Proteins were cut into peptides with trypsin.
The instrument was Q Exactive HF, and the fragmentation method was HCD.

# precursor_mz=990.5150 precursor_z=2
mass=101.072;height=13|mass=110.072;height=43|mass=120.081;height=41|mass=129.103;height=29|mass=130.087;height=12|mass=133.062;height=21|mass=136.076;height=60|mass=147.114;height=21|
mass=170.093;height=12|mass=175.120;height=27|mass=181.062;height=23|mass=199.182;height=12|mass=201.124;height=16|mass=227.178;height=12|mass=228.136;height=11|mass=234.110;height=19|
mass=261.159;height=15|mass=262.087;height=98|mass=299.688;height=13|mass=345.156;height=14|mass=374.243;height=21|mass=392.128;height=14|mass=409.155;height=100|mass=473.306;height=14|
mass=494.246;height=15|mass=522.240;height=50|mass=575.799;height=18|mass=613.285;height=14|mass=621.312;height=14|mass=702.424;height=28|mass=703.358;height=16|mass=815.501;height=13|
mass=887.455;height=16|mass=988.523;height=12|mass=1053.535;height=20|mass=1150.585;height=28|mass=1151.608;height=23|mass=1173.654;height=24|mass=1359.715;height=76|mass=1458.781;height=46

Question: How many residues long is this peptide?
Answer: Peptide length = 18 residues.

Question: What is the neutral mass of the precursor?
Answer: (m/z − 1.00728) × 2 = 1979.015 Da.

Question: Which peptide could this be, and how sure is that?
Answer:
1. NM(ox)FLVGEGDSVITQVLNK - 99%

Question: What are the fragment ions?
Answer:
101.072: immonium Q
120.081: immonium F
129.103: y1-H2O
130.087: y1-NH3
147.114: y1
228.136: internal-QV
261.159: y2
262.087: b2
345.156: b3-CH4SO
374.243: y3
392.128: b3-NH3
409.155: b3
473.306: y4
494.246: a4
522.240: b4
621.312: b5
702.424: y6
815.501: y7
1173.654: y11
1359.715: y13
1458.781: y14

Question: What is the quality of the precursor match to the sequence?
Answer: The theoretical m/z is 990.5090, which gives an error of +6.1 ppm.